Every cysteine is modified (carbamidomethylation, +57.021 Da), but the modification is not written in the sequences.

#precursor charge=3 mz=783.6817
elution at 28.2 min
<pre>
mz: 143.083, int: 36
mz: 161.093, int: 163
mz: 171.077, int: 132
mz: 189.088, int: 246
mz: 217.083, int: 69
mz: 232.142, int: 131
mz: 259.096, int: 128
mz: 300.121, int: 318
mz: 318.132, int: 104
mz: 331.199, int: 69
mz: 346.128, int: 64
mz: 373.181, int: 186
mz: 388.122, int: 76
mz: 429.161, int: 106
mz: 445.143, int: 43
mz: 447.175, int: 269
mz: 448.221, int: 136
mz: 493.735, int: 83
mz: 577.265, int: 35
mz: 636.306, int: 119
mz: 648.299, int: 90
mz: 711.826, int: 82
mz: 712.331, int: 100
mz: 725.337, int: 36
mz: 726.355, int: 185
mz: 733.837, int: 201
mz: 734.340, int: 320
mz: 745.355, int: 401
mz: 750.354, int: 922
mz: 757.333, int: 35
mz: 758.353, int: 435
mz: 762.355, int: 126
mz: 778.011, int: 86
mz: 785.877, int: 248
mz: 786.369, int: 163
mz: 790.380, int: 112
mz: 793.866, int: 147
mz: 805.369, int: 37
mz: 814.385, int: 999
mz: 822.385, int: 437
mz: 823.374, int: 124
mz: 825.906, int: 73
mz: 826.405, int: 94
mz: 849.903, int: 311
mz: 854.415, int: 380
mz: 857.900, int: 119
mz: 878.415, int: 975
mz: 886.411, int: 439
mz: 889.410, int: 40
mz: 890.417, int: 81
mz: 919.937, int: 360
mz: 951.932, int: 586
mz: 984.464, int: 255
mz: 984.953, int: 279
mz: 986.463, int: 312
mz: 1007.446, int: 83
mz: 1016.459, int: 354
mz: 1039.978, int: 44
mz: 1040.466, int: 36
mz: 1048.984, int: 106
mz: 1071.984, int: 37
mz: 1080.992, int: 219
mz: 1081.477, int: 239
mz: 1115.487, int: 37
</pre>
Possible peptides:
1) TSEEM(ox)GAGAPMREPGSPAESEGR (50%)
2) TSEEMGAGAPM(ox)REPGSPAESEGR (45%)
Positional isomers that this scan does not fully resolve.
Protein: Signal peptide peptidase-like 2B (SPPL2B, Q8TCT7)
Location: 555-577
Organism: Homo sapiens
Measured neutral mass: 2348.023 Da
Annotation, assuming the first: y16^2 = 814.385, y18^2 = 878.415, y14^2 = 750.354, y19^2 = 951.932, y7 = 745.355, y19-CH4SO^2 = 919.937, y20^2 = 1016.459, b3-H2O = 300.121, y10 = 986.463, y17^2 = 849.903, b4 = 447.175, y15^2 = 785.877, b2 = 189.088, y7^2 = 373.181, a2 = 161.093, y4 = 448.221, b2-H2O = 171.077, y2 = 232.142, int(EE) = 259.096, y12^2 = 636.306, b4-H2O = 429.161, b3 = 318.132, y6 = 648.299, prec-NH3^3 = 778.011, y20-H2O^2 = 1007.446, y10^2 = 493.735, int(SE) = 217.083, int(SEE) = 346.128, y9 = 889.410, y5 = 577.265

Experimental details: The sample material stems from Homo sapiens. The digest was prepared with trypsin. The experiment used HCD for fragmentation.